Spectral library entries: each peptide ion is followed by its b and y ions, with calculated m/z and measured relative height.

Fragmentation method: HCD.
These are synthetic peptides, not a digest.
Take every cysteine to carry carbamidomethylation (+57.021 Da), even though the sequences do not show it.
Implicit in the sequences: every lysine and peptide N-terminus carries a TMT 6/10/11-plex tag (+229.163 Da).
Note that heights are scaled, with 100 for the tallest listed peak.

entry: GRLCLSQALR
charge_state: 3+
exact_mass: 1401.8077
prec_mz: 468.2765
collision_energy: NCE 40
moz: [175.119, 522.795, 574.331, 458.765, 222.150, 687.415, 359.240, 558.313, 487.299, 847.445, 358.707, 558.819, 960.530, 288.203, 415.249, 614.855, 916.524, 1044.582, 287.192, 278.692, 1115.619, 716.407, 1116.631]
rel_int: [100, 66, 53, 27, 22, 20, 18, 18, 17, 16, 11, 10, 10, 9, 6, 6, 6, 6, 5, 4, 2, 1, 1]
annotation: ["y1", "b7++", "y5", "b6++", "b2++", "y6", "y3", "b8++", "y4", "y7", "b4++", "y9++", "y8", "y2", "b5++", "b9++", "b6", "b7", "b1", "b3++", "b8", "b4", "y9"]

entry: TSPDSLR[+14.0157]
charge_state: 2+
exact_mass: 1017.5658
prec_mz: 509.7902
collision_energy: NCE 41
moz: [189.135, 389.251, 630.330, 717.362, 418.250, 331.218, 688.362, 601.330, 830.446, 302.219]
rel_int: [100, 65, 58, 39, 26, 16, 13, 12, 10, 9]
annotation: ["y1", "y3", "b4", "b5", "b2", "b1", "y6", "y5", "b6", "y2"]

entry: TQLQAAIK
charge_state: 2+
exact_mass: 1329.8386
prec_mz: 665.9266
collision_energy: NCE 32
moz: [376.276, 459.276, 842.493, 631.434, 700.419, 560.397, 759.493, 771.456, 572.361, 955.577, 331.218, 489.360, 872.577, 1000.635]
rel_int: [100, 79, 78, 76, 73, 60, 58, 55, 54, 54, 45, 45, 45, 36]
annotation: ["y1", "b2", "b6", "y4", "b4", "y3", "y5", "b5", "b3", "b7", "b1", "y2", "y6", "y7"]

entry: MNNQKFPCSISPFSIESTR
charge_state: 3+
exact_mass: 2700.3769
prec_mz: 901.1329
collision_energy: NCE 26
moz: [611.344, 1480.710, 537.810, 883.460, 936.479, 1023.511, 783.402, 839.944, 363.199, 175.119, 739.886, 1223.627, 1171.094, 1264.140, 1136.595, 1221.681, 717.355, 1627.778, 361.211, 839.426, 1049.037, 1074.613, 1383.657, 1005.521, 692.357, 1170.100, 993.022, 475.254, 740.859, 492.241, 589.297, 605.325, 659.871, 1057.051, 1105.579, 1114.073, 468.743, 276.167]
rel_int: [100, 96, 76, 64, 63, 61, 48, 38, 30, 29, 29, 28, 21, 21, 19, 19, 18, 18, 17, 17, 15, 15, 15, 14, 13, 12, 11, 10, 8, 7, 7, 6, 6, 6, 6, 6, 5, 4]
annotation: ["b6++", "y13", "b5++", "b11++", "y8", "y9", "b9++", "b10++", "y3", "y1", "b8++", "y11", "y18++", "b18++", "y10", "b6", "b4", "y14", "b1", "y7", "b14++", "b5", "y12", "b13++", "y6", "b16++", "y15++", "b2", "y13++", "y4", "b3", "y5", "b7++", "y16++", "b15++", "y17++", "y8++", "y2"]

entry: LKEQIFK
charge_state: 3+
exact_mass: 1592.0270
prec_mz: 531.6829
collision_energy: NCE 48
moz: [523.344, 479.310, 376.276, 415.281, 343.254, 636.428, 350.760, 535.852, 764.487, 893.529, 957.613, 625.897, 829.555, 609.387]
rel_int: [100, 93, 87, 75, 55, 32, 16, 14, 14, 14, 13, 11, 11, 5]
annotation: ["y2", "b4++", "y1", "b3++", "b1", "y3", "b2++", "b5++", "y4", "y5", "b4", "y6++", "b3", "b6++"]

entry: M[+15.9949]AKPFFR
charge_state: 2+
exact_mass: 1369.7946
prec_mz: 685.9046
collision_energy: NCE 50
moz: [175.119, 566.309, 994.604, 322.187, 377.206, 497.805, 923.566, 469.256, 462.287, 525.315]
rel_int: [100, 56, 23, 18, 7, 7, 6, 5, 4, 4]
annotation: ["y1", "y4", "y6", "y2", "b1", "y6++", "y5", "y3", "y5++", "b5++"]

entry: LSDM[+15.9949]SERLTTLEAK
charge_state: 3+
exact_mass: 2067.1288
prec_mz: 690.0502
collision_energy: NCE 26
moz: [545.313, 762.419, 447.313, 580.864, 576.355, 376.276, 689.440, 811.419, 343.254, 645.385, 532.766, 863.448, 790.487, 908.423, 688.901, 1004.619, 846.937, 891.535, 746.898, 692.349, 589.308, 639.832, 430.286]
rel_int: [100, 83, 58, 43, 33, 32, 28, 25, 24, 23, 21, 20, 18, 18, 14, 13, 12, 12, 10, 8, 6, 6, 5]
annotation: ["b3", "y11++", "y2", "y8++", "y3", "y1", "y4", "b12++", "b1", "y9++", "b7++", "y13++", "y5", "b6", "y10++", "y7", "b13++", "y6", "b11++", "b4", "b8++", "b9++", "b2"]

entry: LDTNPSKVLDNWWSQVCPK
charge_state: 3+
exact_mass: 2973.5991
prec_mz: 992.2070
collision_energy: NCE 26
moz: [771.451, 473.328, 633.359, 828.472, 921.512, 947.518, 458.281, 657.395, 713.937, 732.428, 1014.551, 1122.097, 1133.598, 1171.631, 1433.720, 376.276, 607.861, 673.372, 860.486, 1058.067, 1151.625, 1251.646, 1259.170, 343.254]
rel_int: [100, 67, 50, 42, 42, 42, 25, 25, 25, 25, 25, 25, 25, 25, 25, 17, 17, 17, 17, 17, 17, 17, 17, 8]
annotation: ["b10++", "y2", "y3", "b11++", "b12++", "y6", "b2", "b8++", "b9++", "y4", "b13++", "b15++", "y7", "b16++", "y9", "y1", "b7++", "b4", "y5", "b14++", "y15++", "b17++", "y17++", "b1"]

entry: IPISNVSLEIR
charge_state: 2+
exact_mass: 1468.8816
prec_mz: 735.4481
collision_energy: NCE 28
moz: [343.254, 1127.642, 288.203, 175.119, 564.325, 1182.693, 917.505, 553.391, 754.466, 853.534, 1295.777, 440.307, 617.362, 830.473, 940.567, 1030.589, 1053.651]
rel_int: [100, 69, 19, 8, 8, 8, 4, 3, 2, 2, 2, 1, 1, 1, 1, 1, 1]
annotation: ["b1", "y10", "y2", "y1", "y10++", "b9", "y8", "b3", "b5", "b6", "b10", "b2", "y5", "y7", "b7", "y9", "b8"]

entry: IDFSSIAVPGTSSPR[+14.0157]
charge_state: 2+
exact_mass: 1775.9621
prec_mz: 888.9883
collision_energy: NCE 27
moz: [715.373, 458.281, 1062.603, 343.254, 885.479, 963.535, 1319.695, 892.498, 605.350, 814.442, 779.414, 692.382, 1434.722, 1172.627, 1085.595, 286.187, 998.563, 189.135, 373.219, 460.251, 618.321, 1491.789, 561.299, 1404.757]
rel_int: [100, 94, 75, 45, 30, 30, 29, 23, 21, 18, 16, 15, 15, 11, 9, 8, 8, 5, 3, 3, 3, 3, 1, 1]
annotation: ["y7", "b2", "b8", "b1", "y9", "b7", "y13", "b6", "b3", "y8", "b5", "b4", "y14", "y12", "y11", "y2", "y10", "y1", "y3", "y4", "y6", "b13", "y5", "b12"]

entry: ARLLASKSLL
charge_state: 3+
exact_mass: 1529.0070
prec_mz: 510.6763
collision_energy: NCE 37
moz: [229.158, 776.508, 689.476, 847.545, 643.421, 457.308, 132.102, 599.905, 245.186, 342.242, 377.760, 841.546, 285.700, 960.629, 1073.713, 421.276, 683.477, 754.514, 301.207, 699.964, 615.411]
rel_int: [100, 77, 60, 53, 49, 45, 40, 32, 30, 28, 26, 21, 19, 15, 15, 13, 13, 13, 11, 11, 6]
annotation: ["b2++", "y5", "y4", "y6", "b8++", "b2", "y1", "b7++", "y2", "b4++", "b5++", "b6", "b3++", "y7", "y8", "b6++", "b4", "b5", "b1", "b9++", "y9++"]

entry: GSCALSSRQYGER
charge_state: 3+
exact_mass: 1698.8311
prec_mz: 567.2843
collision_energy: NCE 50
moz: [534.254, 175.119, 605.291, 374.224, 524.246, 287.192, 361.183, 652.305, 718.376, 805.408, 524.774, 304.162, 892.440, 448.223, 583.799, 763.367, 181.095, 404.707, 548.281, 895.438]
rel_int: [100, 95, 62, 39, 22, 17, 17, 15, 14, 6, 5, 4, 4, 2, 2, 2, 1, 1, 1, 1]
annotation: ["b3", "y1", "b4", "b2", "y4", "b1", "y3", "y5", "b5", "b6", "b8++", "y2", "b7", "y7++", "y10++", "b12++", "y3++", "y6++", "y9++", "y7"]

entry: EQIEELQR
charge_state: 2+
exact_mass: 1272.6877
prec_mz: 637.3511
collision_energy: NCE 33
moz: [858.441, 175.119, 729.398, 971.525, 416.262, 359.213, 600.355, 487.271, 545.304, 915.489, 1099.583, 787.431, 674.347, 303.178]
rel_int: [100, 61, 48, 43, 37, 33, 32, 30, 29, 29, 26, 18, 14, 8]
annotation: ["b5", "y1", "b4", "b6", "y3", "b1", "b3", "b2", "y4", "y7", "b7", "y6", "y5", "y2"]